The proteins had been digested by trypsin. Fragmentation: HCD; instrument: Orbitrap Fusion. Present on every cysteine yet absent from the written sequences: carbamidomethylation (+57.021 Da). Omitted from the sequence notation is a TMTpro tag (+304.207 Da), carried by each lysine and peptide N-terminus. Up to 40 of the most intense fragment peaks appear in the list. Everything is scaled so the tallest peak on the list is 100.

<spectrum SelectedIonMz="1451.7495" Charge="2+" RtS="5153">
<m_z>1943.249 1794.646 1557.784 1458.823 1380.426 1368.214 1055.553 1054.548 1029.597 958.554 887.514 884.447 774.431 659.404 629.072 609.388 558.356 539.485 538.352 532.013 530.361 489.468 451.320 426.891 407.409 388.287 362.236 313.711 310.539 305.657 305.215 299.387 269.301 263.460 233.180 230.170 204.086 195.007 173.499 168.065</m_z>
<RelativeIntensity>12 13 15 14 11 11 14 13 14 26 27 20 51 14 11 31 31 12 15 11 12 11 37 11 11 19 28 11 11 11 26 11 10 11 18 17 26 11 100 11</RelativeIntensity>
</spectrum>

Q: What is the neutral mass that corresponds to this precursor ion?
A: The m/z less the proton mass (1.00728), all multiplied by 2, is 2901.484 Da.

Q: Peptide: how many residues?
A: It has 22 residues.

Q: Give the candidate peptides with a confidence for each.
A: GPVTDLAYSHDGAFLAVCDASK
Posterior probability: 99%

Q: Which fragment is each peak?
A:
305.215,whole tag
362.236,b1
451.320,y1
530.361,a3
538.352,y2
558.356,b3
609.388,y3
659.404,b4
774.431,b5
884.447,y5
887.514,b6
958.554,b7
1054.548,y7
1055.553,y7 isotope
1557.784,y12

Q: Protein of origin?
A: WD repeat-containing protein 1 (Wdr1, Q5RKI0), residues 490 to 511.

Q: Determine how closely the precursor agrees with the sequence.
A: The computed m/z is 1451.7487; the error is therefore +0.6 ppm.